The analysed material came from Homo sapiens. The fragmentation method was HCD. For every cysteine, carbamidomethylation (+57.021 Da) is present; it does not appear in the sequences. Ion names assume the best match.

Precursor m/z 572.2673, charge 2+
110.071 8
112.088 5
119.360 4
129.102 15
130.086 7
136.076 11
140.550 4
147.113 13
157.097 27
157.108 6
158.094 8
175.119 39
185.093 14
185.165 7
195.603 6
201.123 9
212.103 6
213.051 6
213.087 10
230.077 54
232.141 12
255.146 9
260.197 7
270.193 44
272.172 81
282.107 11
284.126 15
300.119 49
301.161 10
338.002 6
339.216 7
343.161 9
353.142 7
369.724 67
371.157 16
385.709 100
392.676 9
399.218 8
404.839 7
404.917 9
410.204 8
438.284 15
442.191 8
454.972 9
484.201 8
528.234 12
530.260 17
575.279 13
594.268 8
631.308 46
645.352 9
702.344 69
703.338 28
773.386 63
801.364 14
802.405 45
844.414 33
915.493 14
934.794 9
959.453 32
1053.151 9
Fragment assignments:
175.119  y1
272.172  y2
530.260  y4
631.308  y5
702.344  y6
773.386  y7
844.414  y8
959.453  y9
185.093  b2
300.119  b3
371.157  b4
442.191  b5
157.108  y1-H2O
158.094  y1-NH3
255.146  y2-NH3
343.161  y6-NH3++
282.107  b3-H2O
353.142  b4-H2O
157.097  a2
213.087  internal PD
284.126  internal PDA
112.088  imm R-NH3
Top hit: SPDAAATEEPR (confidence 99%)
Mods: none | Formula: C46H74N14O20 | Monoisotopic mass: 1142.5204 Da | Precursor error: -0.3 ppm | Matched intensity: 47% | Source protein: Protocadherin-12 (PCDH12, Q9NPG4) | Measured neutral mass: 1142.520 Da